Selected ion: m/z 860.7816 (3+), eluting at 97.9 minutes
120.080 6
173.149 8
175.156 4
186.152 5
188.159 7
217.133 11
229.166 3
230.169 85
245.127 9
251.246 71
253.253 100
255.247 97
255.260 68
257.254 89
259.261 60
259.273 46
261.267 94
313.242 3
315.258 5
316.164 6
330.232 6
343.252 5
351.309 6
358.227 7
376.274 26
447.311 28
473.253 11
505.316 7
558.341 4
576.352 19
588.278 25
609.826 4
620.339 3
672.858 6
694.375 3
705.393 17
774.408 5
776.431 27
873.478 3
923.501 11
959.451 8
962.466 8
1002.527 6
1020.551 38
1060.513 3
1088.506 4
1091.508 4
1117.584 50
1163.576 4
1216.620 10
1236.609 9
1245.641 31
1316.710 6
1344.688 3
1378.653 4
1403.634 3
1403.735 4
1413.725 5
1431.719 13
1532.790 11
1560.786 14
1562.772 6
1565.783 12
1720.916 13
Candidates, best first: {"[+229.1629]-QDDK[+229.1629]GDQVSEPFAEEAK[+229.1629]": "99%"}
PTMs: a TMT 6/10/11-plex tag on the N-terminus, a TMT 6/10/11-plex tag on K4 and a TMT 6/10/11-plex tag on K17
Formula: C103[13C]12H181N24[15N]3O39
Error: -3.6 ppm
Intensity explained: 34%
Bond coverage: 13 of 16
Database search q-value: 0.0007
Stretches of unproven order: K4-D6, S9-E10
Annotation:
- imm. F, 120.08
- cleaved tag, 230.17
- int PFA, 316.16
- a1, 330.23
- b1, 358.23
- y1, 376.27
- y2, 447.31
- b2, 473.25
- y3-H2O, 558.34
- y3, 576.35
- b3, 588.28
- b8++, 672.86
- y4, 705.39
- y5, 776.43
- y6, 923.50
- y7, 1020.55
- b6, 1117.58
- b7, 1245.64
- b9-H2O, 1413.73
- a10, 1532.79
- b10, 1560.79

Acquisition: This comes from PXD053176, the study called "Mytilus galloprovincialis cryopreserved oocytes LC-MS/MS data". The material is from Mytilus galloprovincialis. Recorded for this sample: material: oocytes; multiplexed conditions: seawater control, DMSO 1.5 M, ethylene glycol 1.5 M, each cryoprotectant with flash freezing or monitored slow freezing; fraction: 1. The digesting enzyme was trypsin. The data come from LTQ Orbitrap Elite.